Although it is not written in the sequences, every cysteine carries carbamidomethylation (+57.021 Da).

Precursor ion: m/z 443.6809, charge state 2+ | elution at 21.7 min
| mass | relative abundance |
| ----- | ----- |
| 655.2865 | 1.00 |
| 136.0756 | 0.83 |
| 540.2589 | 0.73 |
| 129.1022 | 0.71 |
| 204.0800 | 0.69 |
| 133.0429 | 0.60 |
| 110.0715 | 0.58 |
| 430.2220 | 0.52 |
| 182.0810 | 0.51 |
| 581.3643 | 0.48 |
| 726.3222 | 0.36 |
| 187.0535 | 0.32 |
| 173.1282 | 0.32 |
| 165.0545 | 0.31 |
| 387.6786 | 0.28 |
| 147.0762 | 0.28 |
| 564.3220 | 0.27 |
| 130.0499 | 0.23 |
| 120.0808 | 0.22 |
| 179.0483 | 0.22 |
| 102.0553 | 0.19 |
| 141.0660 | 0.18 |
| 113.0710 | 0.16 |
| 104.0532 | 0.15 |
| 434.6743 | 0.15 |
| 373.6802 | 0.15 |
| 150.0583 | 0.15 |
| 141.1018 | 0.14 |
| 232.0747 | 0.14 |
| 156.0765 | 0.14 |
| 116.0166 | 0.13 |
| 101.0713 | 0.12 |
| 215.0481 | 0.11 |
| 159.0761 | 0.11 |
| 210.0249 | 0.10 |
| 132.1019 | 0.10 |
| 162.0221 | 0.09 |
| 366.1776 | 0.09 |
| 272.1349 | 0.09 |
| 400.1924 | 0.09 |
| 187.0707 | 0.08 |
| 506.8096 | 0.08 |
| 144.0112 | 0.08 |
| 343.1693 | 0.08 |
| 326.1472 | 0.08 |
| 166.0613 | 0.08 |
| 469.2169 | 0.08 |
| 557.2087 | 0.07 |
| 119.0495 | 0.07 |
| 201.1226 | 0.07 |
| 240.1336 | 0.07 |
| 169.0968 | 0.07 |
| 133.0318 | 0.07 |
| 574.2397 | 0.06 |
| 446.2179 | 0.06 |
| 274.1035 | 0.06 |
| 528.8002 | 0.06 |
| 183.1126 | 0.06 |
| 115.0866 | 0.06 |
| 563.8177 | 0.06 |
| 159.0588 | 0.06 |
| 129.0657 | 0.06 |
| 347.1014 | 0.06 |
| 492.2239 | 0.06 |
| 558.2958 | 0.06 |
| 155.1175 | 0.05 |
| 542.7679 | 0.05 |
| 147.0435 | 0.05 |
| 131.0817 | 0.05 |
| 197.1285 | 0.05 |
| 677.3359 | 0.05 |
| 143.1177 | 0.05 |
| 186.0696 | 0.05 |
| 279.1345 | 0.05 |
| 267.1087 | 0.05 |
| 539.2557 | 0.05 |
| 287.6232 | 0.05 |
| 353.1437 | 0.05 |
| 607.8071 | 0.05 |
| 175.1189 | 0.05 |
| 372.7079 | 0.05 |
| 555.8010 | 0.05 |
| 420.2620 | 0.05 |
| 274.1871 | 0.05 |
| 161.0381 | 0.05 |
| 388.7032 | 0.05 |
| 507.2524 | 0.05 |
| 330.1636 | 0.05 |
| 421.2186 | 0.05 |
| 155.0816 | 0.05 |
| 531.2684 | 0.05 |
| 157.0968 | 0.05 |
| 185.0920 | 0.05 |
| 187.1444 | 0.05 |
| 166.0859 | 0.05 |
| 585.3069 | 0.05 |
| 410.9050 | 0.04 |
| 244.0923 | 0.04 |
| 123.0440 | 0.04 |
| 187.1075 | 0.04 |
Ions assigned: 182.0810 y1 | 469.2169 y3 | 540.2589 y4 | 655.2865 y5 | 726.3222 y6 | 232.0747 b2 | 347.1014 b3 | 574.2397 b5 | 287.6232 b5++ | 353.1437 b6++ | 557.2087 b5-NH3 | 133.0429 a1 | 204.0800 a2 | 434.6743 p-H2O++ | 343.1693 int. DAR | 104.0532 imm(M) | 136.0756 imm(Y)
Peptide: CADARMY
Assignment confidence: near certain, 99%
Mods: only the fixed ones
Theoretical neutral mass: 885.3473 Da
Share of listed intensity explained: 36%
Bonds covered: 6 of 6
From protein: Myelin proteolipid protein (PLP1, P60201)
Residues: 201-207
Organism: Homo sapiens
Observed mass: 885.347 Da
Residues whose order the peaks leave open: none

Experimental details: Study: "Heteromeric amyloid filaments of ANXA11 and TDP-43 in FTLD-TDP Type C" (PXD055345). Sample from Homo sapiens. The sample: material: prefrontal cortex, sarkosyl-insoluble filament extract; clinical group: FTLD-TDP type C; extract: sarkosyl-insoluble, chymotrypsin digest; fraction: 1. Cleaved with chymotrypsin. Spectra were recorded on Q Exactive Plus using HCD fragmentation.